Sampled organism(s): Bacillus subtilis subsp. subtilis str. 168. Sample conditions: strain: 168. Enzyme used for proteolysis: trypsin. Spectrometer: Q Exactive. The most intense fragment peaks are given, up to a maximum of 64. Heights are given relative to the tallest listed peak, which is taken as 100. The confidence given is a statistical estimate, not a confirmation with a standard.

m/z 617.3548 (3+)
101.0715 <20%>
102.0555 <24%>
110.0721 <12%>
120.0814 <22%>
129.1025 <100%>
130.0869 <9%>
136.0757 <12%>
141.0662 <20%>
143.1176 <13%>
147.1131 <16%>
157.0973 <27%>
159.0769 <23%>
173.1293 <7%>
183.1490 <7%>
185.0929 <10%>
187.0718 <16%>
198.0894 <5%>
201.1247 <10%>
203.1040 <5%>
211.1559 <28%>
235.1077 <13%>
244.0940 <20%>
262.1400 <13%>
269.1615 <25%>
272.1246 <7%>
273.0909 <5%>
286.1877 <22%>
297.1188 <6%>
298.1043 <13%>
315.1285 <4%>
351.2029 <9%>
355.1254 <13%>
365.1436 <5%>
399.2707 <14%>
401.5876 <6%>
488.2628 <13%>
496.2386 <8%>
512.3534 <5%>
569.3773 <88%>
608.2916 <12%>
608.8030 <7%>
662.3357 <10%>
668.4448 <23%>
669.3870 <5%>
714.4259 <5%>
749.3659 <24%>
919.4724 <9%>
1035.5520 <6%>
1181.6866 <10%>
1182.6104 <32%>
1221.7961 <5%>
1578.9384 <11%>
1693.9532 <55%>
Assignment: GVDQIRPLSSEVGLLPR(me) (90%)
Theoretical neutral mass: 1849.0421 Da
Mass error: +0.2 ppm
Matched intensity: 58%
Cleavages seen: 8 of 16
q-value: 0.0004
Source protein: Polyribonucleotide nucleotidyltransferase (pnp, P50849)
Interpreted peaks:
101.0715 <20%> imm. Q
102.0555 <24%> imm. E
110.0721 <12%> ?
120.0814 <22%> ?
129.1025 <100%> a2
130.0869 <9%> ?
136.0757 <12%> ?
141.0662 <20%> ?
143.1176 <13%> ?
147.1131 <16%> ?
157.0973 <27%> b2
159.0769 <23%> ?
173.1293 <7%> int. LS-CO
183.1490 <7%> ?
185.0929 <10%> ?
187.0718 <16%> ?
198.0894 <5%> ?
201.1247 <10%> int. LS
203.1040 <5%> ?
211.1559 <28%> ?
235.1077 <13%> ?
244.0940 <20%> int. DQ
262.1400 <13%> ?
269.1615 <25%> y2-NH3
272.1246 <7%> b3
273.0909 <5%> ?
286.1877 <22%> y2
297.1188 <6%> ?
298.1043 <13%> ?
315.1285 <4%> ?
351.2029 <9%> ?
355.1254 <13%> ?
365.1436 <5%> ?
399.2707 <14%> y3
401.5876 <6%> ?
488.2628 <13%> ?
496.2386 <8%> b5-NH3
512.3534 <5%> y4
569.3773 <88%> y5
608.2916 <12%> ?
608.8030 <7%> ?
662.3357 <10%> ?
668.4448 <23%> y6
669.3870 <5%> ?
714.4259 <5%> ?
749.3659 <24%> ?
919.4724 <9%> ?
1035.5520 <6%> b10-H2O
1181.6866 <10%> y11
1182.6104 <32%> b11
1221.7961 <5%> ?
1578.9384 <11%> y14
1693.9532 <55%> y15